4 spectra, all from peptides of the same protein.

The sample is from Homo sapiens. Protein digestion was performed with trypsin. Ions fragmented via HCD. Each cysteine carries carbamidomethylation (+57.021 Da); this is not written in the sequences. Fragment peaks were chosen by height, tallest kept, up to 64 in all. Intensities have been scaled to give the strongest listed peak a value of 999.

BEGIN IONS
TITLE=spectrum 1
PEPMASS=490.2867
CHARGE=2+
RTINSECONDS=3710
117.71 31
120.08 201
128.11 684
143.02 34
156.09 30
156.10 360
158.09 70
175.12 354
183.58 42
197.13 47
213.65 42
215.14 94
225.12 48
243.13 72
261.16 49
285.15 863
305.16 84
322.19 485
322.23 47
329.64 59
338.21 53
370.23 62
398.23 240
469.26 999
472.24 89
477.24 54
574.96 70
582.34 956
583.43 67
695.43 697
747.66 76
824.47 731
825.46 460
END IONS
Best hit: (ac)-IELLFFR
Chance of being right: 0.99
Assignments: {"120.08": "imm(F)", "128.11": "a1", "156.10": "b1", "158.09": "y1-NH3", "175.12": "y1", "215.14": "internal-EL-CO", "225.12": "internal-EL-H2O", "243.13": "internal-EL", "261.16": "internal-LF", "285.15": "b2", "305.16": "y2-NH3", "322.19": "y2", "370.23": "a3", "398.23": "b3", "469.26": "y3", "582.34": "y4", "695.43": "y5", "824.47": "y6"}

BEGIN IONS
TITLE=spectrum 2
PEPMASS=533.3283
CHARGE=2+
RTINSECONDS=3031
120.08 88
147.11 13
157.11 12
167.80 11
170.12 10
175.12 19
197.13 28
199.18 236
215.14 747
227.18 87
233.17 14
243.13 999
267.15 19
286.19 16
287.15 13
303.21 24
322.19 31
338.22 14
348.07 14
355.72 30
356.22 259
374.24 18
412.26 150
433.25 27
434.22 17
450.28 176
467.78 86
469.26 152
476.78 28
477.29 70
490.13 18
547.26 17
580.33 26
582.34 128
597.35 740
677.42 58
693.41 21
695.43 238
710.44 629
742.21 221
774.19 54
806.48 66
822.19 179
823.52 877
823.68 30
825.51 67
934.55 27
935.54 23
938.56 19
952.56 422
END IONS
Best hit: IELLFFRK
Chance of being right: 0.99
Assignments: {"120.08": "imm(F)", "147.11": "y1", "199.18": "internal-LL-CO", "215.14": "a2", "227.18": "internal-LL", "243.13": "b2", "286.19": "y2-NH3", "303.21": "y2", "355.72": "y5 2+", "356.22": "b3", "374.24": "internal-LLF", "412.26": "y6 2+", "433.25": "y3-NH3", "450.28": "y3", "467.78": "y7-H2O 2+", "476.78": "y7 2+", "580.33": "y4-NH3", "597.35": "y4", "693.41": "y5-NH3", "710.44": "y5", "823.52": "y6", "934.55": "y7-H2O", "935.54": "y7-NH3", "952.56": "y7"}

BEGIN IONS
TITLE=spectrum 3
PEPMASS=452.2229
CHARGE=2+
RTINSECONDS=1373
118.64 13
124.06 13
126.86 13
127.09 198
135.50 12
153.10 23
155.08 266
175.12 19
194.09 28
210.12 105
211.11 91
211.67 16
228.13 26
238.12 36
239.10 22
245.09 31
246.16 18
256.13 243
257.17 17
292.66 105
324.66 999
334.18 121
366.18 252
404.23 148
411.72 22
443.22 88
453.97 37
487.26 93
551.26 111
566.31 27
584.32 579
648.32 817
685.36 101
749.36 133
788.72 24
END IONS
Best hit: GPTPM(ox)SAAR
Chance of being right: 0.99
Assignments: {"127.09": "a2", "155.08": "b2", "175.12": "y1", "228.13": "a3", "238.12": "b3-H2O", "245.09": "internal-PM(ox)", "246.16": "y2", "256.13": "b3", "292.66": "y6-CH4SO 2+", "324.66": "y6 2+", "366.18": "y7-H2O 2+", "404.23": "y4", "443.22": "precursor-H2O 2+", "487.26": "y5-CH4SO", "551.26": "y5", "584.32": "y6-CH4SO", "648.32": "y6", "685.36": "y7-CH4SO", "749.36": "y7"}

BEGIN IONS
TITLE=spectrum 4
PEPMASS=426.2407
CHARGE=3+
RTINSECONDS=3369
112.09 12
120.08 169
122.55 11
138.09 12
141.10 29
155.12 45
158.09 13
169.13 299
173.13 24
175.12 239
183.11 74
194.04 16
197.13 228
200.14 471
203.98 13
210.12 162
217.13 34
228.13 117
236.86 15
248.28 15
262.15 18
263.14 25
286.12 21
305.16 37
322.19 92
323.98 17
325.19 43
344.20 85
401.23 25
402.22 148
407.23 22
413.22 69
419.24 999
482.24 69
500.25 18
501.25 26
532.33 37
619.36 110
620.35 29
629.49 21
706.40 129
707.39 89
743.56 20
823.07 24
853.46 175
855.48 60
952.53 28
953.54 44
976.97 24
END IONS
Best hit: NLPVFSSLPFR
Chance of being right: 0.99
Assignments: {"112.09": "imm(R-NH3)", "120.08": "imm(F)", "158.09": "y1-NH3", "169.13": "internal-PV-CO", "175.12": "y1", "197.13": "internal-PV", "200.14": "a2", "210.12": "y3 2+", "228.13": "b2", "305.16": "y2-NH3", "322.19": "y2", "325.19": "b3", "344.20": "internal-PVF", "401.23": "y3-H2O", "402.22": "y3-NH3", "407.23": "b4-NH3", "419.24": "y3", "532.33": "y4", "619.36": "y5", "706.40": "y6", "853.46": "y7", "952.53": "y8"}

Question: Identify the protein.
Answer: Photoreceptor-specific nuclear receptor (NR2E3, Q9Y5X4).

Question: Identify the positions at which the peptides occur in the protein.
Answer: GPTPMSAAR (159-167), NLPVFSSLPFR (237-247), IELLFFR (386-392), IELLFFRK (386-393).

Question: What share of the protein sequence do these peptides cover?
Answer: The covered part amounts to 28 of 410 residues (7%).